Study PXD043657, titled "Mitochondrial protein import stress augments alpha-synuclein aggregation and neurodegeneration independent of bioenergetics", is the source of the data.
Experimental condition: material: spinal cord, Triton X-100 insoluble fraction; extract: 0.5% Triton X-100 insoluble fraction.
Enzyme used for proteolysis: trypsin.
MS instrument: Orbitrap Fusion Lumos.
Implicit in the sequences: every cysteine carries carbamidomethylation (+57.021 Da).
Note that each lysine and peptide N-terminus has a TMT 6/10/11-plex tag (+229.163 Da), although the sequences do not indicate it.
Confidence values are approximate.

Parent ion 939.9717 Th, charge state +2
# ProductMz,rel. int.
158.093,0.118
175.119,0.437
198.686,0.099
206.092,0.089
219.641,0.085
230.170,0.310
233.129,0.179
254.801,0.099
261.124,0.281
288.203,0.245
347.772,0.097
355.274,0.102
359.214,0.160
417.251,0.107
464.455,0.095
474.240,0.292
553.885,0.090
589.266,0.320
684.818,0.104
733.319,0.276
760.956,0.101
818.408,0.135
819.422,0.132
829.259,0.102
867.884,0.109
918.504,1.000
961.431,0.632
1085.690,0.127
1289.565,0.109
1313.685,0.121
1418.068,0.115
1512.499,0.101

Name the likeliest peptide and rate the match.
1) EDDSGLDPYIQELR (0.99)

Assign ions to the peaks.
| m/z | ion |
|---|---|
| 175.119 | y1 |
| 288.203 | y2 |
| 918.504 | y7 |
| 359.214 | b1 |
| 474.240 | b2 |
| 589.266 | b3 |
| 733.319 | b5 |
| 961.431 | b7 |
| 158.093 | y1-17 |
| 233.129 | int PY-28 |
| 261.124 | int PY |
| 230.170 | intact tag |

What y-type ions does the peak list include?
y1, y2 and y7.

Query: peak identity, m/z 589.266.
m/z 589.266, ion b3, the first 3 residues (EDD), charge 1+.